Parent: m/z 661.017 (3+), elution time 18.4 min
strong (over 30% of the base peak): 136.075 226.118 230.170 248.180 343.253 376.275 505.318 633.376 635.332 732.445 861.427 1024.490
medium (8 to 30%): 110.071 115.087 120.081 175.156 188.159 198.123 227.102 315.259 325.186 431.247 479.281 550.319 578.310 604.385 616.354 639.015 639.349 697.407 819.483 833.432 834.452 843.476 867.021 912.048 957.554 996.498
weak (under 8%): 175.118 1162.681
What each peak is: y1 +K(tmt) 376.275, y2 +E 505.318, y3 +Q 633.376, y4 +V 732.445, y6 +PQ 957.554, y6++ 479.281, b2 +(tmt)-SN 431.247, b3 +F 578.310, b4 +G 635.332, b6 +PE 861.427, b7 +Y 1024.490, y3-NH3 616.354, y5-NH3 843.476, a3 550.319, a6 833.432, a7 996.498, int PQ-CO 198.123, int PQ 226.118, int PE 227.102, int PQV 325.186, immonium F 120.081, immonium Y 136.075, intact tag 230.170
Best match: (tmt)-SNFGPEYPQVQEK(tmt)
Match probability: 99%
Monoisotopic mass: 1980.0358 Da
Backbone bonds with an ion: 9 of 12
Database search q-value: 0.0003
Protein match: non-specific protein-tyrosine kinase (D0Y83_12430, A0A5P6ND65)
Location: 310-322
Order not shown by the fragments: S1-N2, P5-E6, P8-Q9

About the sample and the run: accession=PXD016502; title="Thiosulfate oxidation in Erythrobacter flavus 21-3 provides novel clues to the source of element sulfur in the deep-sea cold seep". The sample comes from Qipengyuania flava. The sample: strain: 21-3; genome: CP032228; material: cells; genotype: wild type; medium: 2216E marine broth in artificial seawater. Enzyme used for proteolysis: trypsin. The fragmentation method was HCD, and the measurements were made on Q Exactive Plus.